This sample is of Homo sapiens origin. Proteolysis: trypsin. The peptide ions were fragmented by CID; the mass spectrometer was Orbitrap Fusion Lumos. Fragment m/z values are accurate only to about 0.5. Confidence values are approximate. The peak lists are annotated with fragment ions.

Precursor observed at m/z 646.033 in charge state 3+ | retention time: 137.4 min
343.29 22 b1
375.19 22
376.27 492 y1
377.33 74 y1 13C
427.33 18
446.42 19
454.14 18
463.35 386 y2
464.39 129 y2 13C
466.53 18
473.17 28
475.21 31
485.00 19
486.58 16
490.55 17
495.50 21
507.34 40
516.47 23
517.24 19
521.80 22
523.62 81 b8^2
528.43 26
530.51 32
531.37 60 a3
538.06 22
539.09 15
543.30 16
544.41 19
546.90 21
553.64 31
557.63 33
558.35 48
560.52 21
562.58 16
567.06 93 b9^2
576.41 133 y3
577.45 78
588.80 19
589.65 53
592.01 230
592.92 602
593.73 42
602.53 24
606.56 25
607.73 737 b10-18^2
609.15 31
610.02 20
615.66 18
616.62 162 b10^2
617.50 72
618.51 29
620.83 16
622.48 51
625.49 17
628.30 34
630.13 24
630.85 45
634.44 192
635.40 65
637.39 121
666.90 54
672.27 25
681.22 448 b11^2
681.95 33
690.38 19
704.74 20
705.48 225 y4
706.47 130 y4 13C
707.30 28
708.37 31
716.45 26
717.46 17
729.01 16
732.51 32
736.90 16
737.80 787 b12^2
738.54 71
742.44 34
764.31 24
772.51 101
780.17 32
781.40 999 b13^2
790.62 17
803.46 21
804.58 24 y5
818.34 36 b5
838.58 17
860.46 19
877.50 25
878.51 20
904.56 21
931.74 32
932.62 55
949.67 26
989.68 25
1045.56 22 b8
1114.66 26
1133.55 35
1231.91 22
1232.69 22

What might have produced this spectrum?
(tmt)-ITDMQLGGSVEISK(tmt)
Chance of being right: 0.99
Alternatives: none found

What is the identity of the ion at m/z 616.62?
The ion b10^2 accounts for m/z 616.62: the first 10 residues (ITDMQLGGSV), charge 2+.

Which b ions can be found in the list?
b1, b5, b8, b9, b10, b11, b12 and b13.

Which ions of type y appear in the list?
y1, y2, y3, y4 and y5.